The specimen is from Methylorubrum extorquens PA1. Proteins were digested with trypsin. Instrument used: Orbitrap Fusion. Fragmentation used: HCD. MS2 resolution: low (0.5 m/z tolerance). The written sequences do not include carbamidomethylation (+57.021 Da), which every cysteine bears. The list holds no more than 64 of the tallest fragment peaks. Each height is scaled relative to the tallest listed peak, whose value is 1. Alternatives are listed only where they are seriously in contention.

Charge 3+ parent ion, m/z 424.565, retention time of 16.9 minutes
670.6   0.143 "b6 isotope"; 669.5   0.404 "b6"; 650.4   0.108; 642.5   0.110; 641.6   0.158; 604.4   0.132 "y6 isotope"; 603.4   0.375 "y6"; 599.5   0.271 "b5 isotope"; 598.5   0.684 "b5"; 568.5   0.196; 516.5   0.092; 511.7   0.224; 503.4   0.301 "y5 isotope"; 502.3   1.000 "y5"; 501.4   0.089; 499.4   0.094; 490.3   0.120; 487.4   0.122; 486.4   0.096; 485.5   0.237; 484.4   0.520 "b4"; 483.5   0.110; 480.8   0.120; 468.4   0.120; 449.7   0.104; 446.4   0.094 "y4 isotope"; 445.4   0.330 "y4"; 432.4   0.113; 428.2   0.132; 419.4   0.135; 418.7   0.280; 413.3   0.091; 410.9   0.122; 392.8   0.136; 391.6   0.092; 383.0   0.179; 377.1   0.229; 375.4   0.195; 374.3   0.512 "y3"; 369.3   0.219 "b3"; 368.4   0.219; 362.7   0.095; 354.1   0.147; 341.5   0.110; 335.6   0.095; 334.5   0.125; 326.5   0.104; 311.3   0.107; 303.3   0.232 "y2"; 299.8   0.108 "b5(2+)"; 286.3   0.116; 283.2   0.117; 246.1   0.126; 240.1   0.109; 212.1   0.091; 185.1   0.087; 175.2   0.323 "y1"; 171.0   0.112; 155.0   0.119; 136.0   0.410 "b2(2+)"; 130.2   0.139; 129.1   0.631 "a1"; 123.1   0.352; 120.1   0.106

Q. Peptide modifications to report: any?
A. None.

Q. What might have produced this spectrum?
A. RLVDNATGAAQR (prob. 99%)